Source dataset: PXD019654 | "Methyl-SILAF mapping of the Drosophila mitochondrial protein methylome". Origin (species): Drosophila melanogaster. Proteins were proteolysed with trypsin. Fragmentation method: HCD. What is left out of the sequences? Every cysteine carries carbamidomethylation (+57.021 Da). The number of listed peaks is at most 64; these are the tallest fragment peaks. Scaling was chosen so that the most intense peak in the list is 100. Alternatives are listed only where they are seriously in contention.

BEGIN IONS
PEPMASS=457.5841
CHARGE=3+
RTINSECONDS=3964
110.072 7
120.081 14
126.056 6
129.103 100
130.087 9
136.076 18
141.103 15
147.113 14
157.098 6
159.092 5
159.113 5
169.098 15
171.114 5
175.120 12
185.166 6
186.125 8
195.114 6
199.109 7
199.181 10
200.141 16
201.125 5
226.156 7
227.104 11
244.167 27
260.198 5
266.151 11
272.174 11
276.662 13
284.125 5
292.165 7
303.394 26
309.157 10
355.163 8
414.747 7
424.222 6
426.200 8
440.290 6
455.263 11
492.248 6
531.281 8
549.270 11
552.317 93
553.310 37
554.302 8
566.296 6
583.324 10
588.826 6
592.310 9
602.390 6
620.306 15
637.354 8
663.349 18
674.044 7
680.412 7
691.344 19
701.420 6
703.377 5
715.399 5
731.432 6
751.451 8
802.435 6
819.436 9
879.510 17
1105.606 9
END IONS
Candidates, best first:
* PPAPEGAAKPPNPK | fairly confident, 90%
Modified residues: none
Calculated monoisotopic mass: 1369.7354 Da
Error: -3.6 ppm
Source protein: GM03767p (mRpL12, Q9VSR5)
Position in protein: 38-51
Taxon: Drosophila melanogaster
Measured neutral mass: 1369.730 Da
Residues whose order the peaks leave open: P4-E5, P11-N12
Assigned peaks:
y1-H2O+ 129.103
y1-NH3+ 130.087
internal PA-CO 141.103
y1+ 147.113
internal PA 169.098
b2+ 195.114
internal PE-CO 199.109
internal AK 200.141
y2-H2O+ 226.156
internal PE 227.104
y2+ 244.167
b3+ 266.151
y5++ 276.662
internal PEG 284.125
internal PPN 309.157
internal APEG 355.163
internal PEGAA 426.200
y4+ 455.263
b5+ 492.248
b6+ 549.270
y5+ 552.317
y11++ 553.310
y12++ 588.826
a7+ 592.310
b7+ 620.306
y13++ 637.354
a8+ 663.349
y6+ 680.412
b8+ 691.344
y7+ 751.451
b9+ 819.436
y9+ 879.510
y11+ 1105.606